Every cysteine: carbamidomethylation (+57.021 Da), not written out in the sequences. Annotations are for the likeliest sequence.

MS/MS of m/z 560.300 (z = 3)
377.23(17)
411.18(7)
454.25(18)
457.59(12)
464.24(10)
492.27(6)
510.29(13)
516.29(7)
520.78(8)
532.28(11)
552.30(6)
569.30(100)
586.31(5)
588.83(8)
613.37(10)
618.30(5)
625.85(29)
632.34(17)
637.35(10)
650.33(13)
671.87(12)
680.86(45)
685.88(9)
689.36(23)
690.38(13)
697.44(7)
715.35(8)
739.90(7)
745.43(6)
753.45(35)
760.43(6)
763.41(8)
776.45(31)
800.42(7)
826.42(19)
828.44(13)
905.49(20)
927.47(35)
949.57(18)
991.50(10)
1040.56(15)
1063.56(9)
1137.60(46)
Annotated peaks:
* 552.30 = y4
* 689.36 = y5 +H
* 826.42 = y6 +H
* 927.47 = y7 +T
* 464.24 = y7^2
* 1040.56 = y8 +L
* 520.78 = y8^2
* 1137.60 = y9 +P
* 569.30 = y9^2
* 625.85 = y10^2 +L
* 690.38 = y11^2 +E
* 739.90 = y12^2 +V
* 411.18 = b4-18
* 586.31 = int(PLTHH)
* 715.35 = int(PLTHHE)
Top hit: EAVELPLTHHELYK 99%
Mods: none
Elemental formula: C77H119N19O23
Backbone bonds with an ion: 9 of 13
Neutral mass: 1677.878 Da
Order taken from the database: E1-A2, E11-K14

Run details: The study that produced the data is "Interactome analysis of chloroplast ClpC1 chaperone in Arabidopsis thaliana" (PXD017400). Species sampled: Arabidopsis thaliana. The sample: material: rosette leaf, StrepTactin affinity eluate. Proteolysis was carried out with trypsin. Recorded on Q Exactive.